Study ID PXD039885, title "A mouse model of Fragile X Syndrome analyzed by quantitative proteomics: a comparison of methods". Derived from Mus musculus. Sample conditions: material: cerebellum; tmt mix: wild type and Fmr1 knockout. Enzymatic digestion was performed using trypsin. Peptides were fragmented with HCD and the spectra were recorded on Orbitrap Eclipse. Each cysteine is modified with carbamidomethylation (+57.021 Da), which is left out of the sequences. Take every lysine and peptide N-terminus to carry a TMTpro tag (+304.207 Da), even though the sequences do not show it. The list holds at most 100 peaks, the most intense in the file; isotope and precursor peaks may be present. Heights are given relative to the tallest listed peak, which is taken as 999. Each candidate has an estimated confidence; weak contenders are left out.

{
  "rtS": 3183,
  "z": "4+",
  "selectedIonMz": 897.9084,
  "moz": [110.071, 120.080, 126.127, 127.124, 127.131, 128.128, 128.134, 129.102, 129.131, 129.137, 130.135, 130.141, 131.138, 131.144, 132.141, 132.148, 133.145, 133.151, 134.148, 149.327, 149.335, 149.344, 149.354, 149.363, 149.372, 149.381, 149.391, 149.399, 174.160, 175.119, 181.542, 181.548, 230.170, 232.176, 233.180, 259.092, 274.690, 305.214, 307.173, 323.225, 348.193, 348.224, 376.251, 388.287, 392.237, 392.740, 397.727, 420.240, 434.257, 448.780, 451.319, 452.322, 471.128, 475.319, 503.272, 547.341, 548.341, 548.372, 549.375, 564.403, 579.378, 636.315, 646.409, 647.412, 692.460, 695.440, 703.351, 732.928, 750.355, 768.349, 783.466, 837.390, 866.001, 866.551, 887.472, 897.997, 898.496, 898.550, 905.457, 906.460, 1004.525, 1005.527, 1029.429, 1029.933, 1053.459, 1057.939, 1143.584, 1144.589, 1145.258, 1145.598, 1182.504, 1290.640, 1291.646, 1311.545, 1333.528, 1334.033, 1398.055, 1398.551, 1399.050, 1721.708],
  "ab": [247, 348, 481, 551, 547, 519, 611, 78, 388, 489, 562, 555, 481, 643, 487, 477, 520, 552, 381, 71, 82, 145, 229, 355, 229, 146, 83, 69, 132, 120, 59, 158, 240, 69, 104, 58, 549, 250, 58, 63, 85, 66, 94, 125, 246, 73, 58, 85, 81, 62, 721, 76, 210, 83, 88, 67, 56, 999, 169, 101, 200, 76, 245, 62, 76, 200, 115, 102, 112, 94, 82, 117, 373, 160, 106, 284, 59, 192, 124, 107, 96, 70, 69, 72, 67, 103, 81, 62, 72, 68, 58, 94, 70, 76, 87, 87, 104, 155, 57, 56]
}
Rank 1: DSENSSEEEFFDAHEGFSDSDEVFPK
Confidence: confident, 99%
Modifications: only the fixed ones | Formula: C144[13C]14H224N32[15N]4O59 | Matched intensity: 65% | Bonds covered: 14 of 25 | From protein: Membrane-associated phosphatidylinositol transfer protein 1 (Pitpnm1, O35954) | Taxon: Mus musculus
Explained peaks: 110.07 imm H, 120.08 imm F, 126.13 reporter, 127.12 reporter, 127.13 reporter, 128.13 reporter, 128.13 reporter, 129.13 reporter, 129.14 reporter, 130.14 reporter, 130.14 reporter, 131.14 reporter, 131.14 reporter, 132.14 reporter, 132.15 reporter, 133.15 reporter, 133.15 reporter, 134.15 reporter, 274.69 y2(2+), 305.21 tag ion, 348.22 y3(2+), 420.24 b1, 451.32 y1, 452.32 y1 M+1, 548.37 y2, 549.38 y2 M+1, 636.32 b3, 695.44 y3, 750.36 b4, 837.39 b5, 1029.43 b15(2+), 1029.93 b15(2+) M+1, 1053.46 b7, 1057.94 b16(2+), 1182.50 b8, 1311.55 b9, 1333.53 b21(2+), 1334.03 b21(2+) M+1, 1398.06 b22(2+), 1398.55 b22(2+) M+1, 1399.05 b22(2+) M+2